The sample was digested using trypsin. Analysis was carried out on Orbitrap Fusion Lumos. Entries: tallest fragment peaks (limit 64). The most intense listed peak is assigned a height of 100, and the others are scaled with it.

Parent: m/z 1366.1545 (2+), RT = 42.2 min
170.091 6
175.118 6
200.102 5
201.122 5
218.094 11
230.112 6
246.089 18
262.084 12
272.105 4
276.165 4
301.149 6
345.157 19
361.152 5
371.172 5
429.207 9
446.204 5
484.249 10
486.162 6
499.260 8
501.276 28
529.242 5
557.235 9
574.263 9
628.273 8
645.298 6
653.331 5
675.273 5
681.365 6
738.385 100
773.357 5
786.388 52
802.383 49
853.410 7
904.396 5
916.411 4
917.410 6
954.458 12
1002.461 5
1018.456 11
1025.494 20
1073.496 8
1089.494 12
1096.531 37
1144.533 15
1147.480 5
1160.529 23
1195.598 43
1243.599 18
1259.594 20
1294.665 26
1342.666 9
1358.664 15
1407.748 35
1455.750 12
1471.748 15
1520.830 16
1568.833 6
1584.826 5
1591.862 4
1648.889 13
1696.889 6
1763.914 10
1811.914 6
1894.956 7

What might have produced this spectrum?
{"NMVTGAAQMDGAILVVAATDGPM[Oxidation]PQTR": 0.99}

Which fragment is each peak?
175.118 y1
276.165 y2
501.276 y4
802.383 y7
917.410 y8
1018.456 y9
1089.494 y10
1160.529 y11
1259.594 y12
1358.664 y13
1471.748 y14
1584.826 y15
246.089 b2
345.157 b3
446.204 b4
574.263 b6
645.298 b7
773.357 b8
904.396 b9
1147.480 b12
484.249 y4-17
681.365 y6-64
738.385 y7-64
853.410 y8-64
954.458 y9-64
1025.494 y10-64
1096.531 y11-64
1195.598 y12-64
1294.665 y13-64
1407.748 y14-64
1520.830 y15-64
1591.862 y16-64
1648.889 y17-64
1763.914 y18-64
1894.956 y19-64
557.235 b6-17
628.273 b7-17
218.094 a2
200.102 GAA internal
230.112 TGA internal
301.149 TGAA internal

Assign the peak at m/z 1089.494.
m/z 1089.494, ion y10, the last 10 residues (ATDGPMPQTR), charge 1+.

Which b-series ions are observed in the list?
b2, b3, b4, b6, b7, b8, b9 and b12.

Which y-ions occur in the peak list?
y1, y2, y4, y7, y8, y9, y10, y11, y12, y13, y14 and y15.

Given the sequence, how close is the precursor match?
Since the calculated m/z is 1366.1642, the error works out to -7.1 ppm.